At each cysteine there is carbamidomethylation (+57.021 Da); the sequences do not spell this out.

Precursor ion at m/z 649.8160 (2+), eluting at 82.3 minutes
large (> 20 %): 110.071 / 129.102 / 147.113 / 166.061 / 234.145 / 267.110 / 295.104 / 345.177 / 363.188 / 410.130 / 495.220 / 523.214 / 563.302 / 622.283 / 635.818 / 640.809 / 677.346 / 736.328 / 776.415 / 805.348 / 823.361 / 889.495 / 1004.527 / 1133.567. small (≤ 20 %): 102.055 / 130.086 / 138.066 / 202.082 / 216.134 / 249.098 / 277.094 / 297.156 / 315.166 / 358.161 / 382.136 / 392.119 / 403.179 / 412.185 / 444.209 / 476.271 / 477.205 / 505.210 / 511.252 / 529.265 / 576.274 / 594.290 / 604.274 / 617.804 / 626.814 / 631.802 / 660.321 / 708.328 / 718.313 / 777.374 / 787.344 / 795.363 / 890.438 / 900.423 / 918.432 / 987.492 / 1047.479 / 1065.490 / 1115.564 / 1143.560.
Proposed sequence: [Formyl]-HEDLVNSIESK
ID confidence: fairly confident, 90%
Next best: n/a
Mods: formylation on the N-terminus; Chemical formula: C54H87N15O22; Calculated monoisotopic mass: 1297.6150 Da; Matched intensity: 92%; Bonds covered: 10 of 10; Protein: Cytochrome b-c1 complex subunit 1, mitochondrial (COR1, P07256); Residues: 216-226; Neutral mass: 1297.617 Da
Annotation: 102.055 = imm E; 110.071 = imm H; 129.102 = y1-H2O; 130.086 = y1-NH3; 138.066 = a1; 147.113 = y1; 166.061 = b1; 202.082 = NS internal; 216.134 = y2-H2O; 234.145 = y2; 267.110 = a2; 277.094 = b2-H2O; 295.104 = b2; 297.156 = NSI-H2O internal; 315.166 = NSI internal; 345.177 = y3-H2O; 358.161 = EDL internal; 363.188 = y3; 382.136 = a3; 392.119 = b3-H2O; 403.179 = b7-H2O(2+); 410.130 = b3; 412.185 = b7(2+); 444.209 = NSIE internal; 476.271 = y4; 495.220 = a4; 505.210 = b4-H2O; 523.214 = b4; 563.302 = y5; 594.290 = a5; 604.274 = b5-H2O; 622.283 = b5; 640.809 = prec-H2O(2+); 660.321 = y6-NH3; 677.346 = y6; 708.328 = a6; 718.313 = b6-H2O; 736.328 = b6; 776.415 = y7; 795.363 = a7; 805.348 = b7-H2O; 823.361 = b7; 889.495 = y8; 918.432 = b8-H2O; 987.492 = y9-NH3; 1004.527 = y9; 1047.479 = b9-H2O; 1065.490 = b9; 1115.564 = y10-H2O; 1133.567 = y10

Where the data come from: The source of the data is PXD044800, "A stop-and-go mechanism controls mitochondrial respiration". The sample derives from Saccharomyces cerevisiae. The sample: material: mitochondria. Enzyme used for proteolysis: trypsin. The experiment used Orbitrap Exploris 480 as its mass spectrometer.